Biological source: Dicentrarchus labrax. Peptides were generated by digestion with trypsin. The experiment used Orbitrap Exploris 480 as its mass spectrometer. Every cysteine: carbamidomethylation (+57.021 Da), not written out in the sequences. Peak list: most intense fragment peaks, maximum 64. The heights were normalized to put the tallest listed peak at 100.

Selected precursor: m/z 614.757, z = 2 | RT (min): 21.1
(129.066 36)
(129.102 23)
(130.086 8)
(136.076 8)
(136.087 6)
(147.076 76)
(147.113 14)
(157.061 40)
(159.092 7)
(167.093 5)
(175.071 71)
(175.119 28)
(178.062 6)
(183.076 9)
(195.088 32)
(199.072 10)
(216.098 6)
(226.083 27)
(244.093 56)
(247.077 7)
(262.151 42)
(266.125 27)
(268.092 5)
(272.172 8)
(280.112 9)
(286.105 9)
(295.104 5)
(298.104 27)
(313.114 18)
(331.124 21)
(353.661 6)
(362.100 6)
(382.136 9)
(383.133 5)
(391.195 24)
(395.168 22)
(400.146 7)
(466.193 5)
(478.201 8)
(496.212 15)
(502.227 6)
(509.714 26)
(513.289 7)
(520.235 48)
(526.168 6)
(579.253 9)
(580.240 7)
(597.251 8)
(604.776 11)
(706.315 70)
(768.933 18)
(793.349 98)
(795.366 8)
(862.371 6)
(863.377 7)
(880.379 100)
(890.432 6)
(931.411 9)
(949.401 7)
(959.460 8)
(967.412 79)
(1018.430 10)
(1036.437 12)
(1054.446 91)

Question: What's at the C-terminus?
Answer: Arginine [R].

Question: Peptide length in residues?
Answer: Number of residues: 11.

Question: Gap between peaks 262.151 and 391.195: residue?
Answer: They sit 129.044 apart, and that matches glutamate (E) (residue mass 129.043).

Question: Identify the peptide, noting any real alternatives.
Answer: SSSSSSWEESR
Estimated probability: 0.99

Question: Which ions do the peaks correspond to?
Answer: 147.076 [a2]; 157.061 [b2-H2O]; 159.092 [imm. W]; 175.071 [b2]; 175.119 [y1]; 244.093 [b3-H2O]; 262.151 [y2]; 331.124 [b4-H2O]; 353.661 [y5^2+]; 391.195 [y3]; 502.227 [y4-H2O]; 520.235 [y4]; 706.315 [y5]; 793.349 [y6]; 862.371 [y7-H2O]; 880.379 [y7]; 949.401 [y8-H2O]; 967.412 [y8]; 1036.437 [y9-H2O]; 1054.446 [y9]

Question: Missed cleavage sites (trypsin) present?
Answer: None present.

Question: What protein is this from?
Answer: Ig-like domain-containing protein (A0A8P4GEZ5), residues 72 to 82 (shared; other genes: 8).

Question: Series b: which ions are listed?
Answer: b2.

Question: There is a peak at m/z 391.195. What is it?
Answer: The peak at m/z 391.195 is y3: the last 3 residues (ESR), charge 1+.